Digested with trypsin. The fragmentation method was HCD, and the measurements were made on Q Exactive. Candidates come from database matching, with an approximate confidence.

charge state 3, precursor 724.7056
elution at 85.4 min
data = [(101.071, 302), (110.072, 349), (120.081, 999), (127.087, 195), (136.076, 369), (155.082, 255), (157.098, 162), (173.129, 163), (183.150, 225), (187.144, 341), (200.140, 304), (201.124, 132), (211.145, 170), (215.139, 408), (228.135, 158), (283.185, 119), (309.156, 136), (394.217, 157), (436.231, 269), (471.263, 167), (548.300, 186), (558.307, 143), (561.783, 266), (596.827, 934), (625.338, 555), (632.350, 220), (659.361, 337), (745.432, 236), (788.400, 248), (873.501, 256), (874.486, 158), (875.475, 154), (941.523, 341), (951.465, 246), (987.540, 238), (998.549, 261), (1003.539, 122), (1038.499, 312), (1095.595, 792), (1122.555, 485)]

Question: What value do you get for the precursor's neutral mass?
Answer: Neutral mass: 2171.095 Da; formula: (m/z − 1.00728) × 3.

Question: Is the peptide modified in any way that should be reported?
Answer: Yes; a heavy SILAC label on K18.

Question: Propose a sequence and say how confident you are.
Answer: {"NLAHPVIQNFSYETFQQK(+8)": "99%"}

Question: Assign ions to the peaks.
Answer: 283.19 [y2] | 558.31 [y4] | 659.36 [y5] | 788.40 [y6] | 951.47 [y7] | 1038.50 [y8] | 228.14 [b2] | 436.23 [b4] | 632.35 [b6] | 745.43 [b7] | 873.50 [b8] | 987.54 [b9] | 394.22 [y3-NH3] | 200.14 [a2] | 101.07 [immonium Q] | 110.07 [immonium H] | 120.08 [immonium F] | 136.08 [immonium Y]

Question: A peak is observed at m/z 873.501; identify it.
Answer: The peak at m/z 873.501 is b8: the first 8 residues (NLAHPVIQ), charge 1+.

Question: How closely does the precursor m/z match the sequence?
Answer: The m/z should be 724.7036 in theory, so the error is +2.7 ppm.

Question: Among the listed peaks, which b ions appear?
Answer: b2, b4, b6, b7, b8 and b9.